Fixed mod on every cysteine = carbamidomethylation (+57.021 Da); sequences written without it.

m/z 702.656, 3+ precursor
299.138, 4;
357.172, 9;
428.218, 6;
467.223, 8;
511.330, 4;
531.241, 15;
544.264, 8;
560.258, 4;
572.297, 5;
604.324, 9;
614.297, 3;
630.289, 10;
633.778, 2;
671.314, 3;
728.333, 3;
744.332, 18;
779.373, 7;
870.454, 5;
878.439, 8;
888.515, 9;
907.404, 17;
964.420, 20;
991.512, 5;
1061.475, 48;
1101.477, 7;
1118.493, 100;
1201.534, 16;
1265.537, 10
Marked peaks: 357.172 (b3), 428.218 (b4), 467.223 (y3), 531.241 (y8(2+)), 614.297 (b5), 630.289 (y4), 671.314 (b6), 728.333 (b7), 744.332 (y5), 907.404 (y6), 964.420 (y7), 1061.475 (y8), 1101.477 (y9-NH3), 1118.493 (y9), 1201.534 (y10-CH4SO), 1265.537 (y10)
Putative IDs:
  NLEAWGGLM(ox)GPGYNYYER 0.99
Matched intensity: 80%; Order not shown by the fragments: N1-E3, Y16-R18

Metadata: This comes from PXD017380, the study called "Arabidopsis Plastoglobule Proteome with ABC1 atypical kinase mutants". The sample was sourced from Arabidopsis thaliana. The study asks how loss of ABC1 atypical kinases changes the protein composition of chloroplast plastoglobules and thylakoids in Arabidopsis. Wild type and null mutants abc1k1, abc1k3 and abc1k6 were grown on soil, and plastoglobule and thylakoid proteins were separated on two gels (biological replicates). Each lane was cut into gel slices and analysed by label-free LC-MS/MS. Conditions of this sample: strain: Col-0; time: 2.5 weeks growth; medium: soil, 16 hour photoperiod. Digestion: trypsin. Acquisition was done on Q Exactive.